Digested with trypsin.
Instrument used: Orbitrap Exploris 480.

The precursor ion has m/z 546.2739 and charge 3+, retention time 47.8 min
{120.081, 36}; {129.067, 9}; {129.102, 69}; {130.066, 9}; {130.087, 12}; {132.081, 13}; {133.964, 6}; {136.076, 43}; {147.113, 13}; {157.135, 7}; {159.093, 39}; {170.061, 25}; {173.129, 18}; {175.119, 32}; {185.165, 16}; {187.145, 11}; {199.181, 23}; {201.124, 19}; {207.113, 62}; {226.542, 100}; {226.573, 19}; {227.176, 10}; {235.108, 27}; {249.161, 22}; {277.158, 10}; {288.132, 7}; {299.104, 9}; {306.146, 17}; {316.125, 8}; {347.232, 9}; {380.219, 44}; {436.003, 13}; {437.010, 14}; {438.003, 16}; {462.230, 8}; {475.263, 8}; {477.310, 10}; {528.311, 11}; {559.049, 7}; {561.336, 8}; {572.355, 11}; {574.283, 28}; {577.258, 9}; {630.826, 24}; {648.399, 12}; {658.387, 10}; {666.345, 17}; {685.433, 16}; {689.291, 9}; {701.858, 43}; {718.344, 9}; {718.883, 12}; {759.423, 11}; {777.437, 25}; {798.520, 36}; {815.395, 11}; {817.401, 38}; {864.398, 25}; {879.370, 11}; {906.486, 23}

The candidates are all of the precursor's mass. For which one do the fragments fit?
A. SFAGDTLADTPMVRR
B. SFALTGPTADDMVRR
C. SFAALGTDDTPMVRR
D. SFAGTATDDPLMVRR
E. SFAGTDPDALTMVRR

C = SFAALGTDDTPMVRR. Count the b and y ions that match: 9 for A, 6 for B, 11 for C, 6 for D and 6 for E.

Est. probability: 99%
Ion assignments: 175.12 is y1 +R, 561.34 is y4 +MVR, 658.39 is y5 +P, 759.42 is y6 +T, 380.22 is y6++, 574.28 is y10++, 630.83 is y11++ +L, 666.35 is y12++ +A, 701.86 is y13++ +A, 235.11 is b2 +SF, 306.15 is b3 +A, 288.13 is b3-H2O, 207.11 is a2, 120.08 is immonium F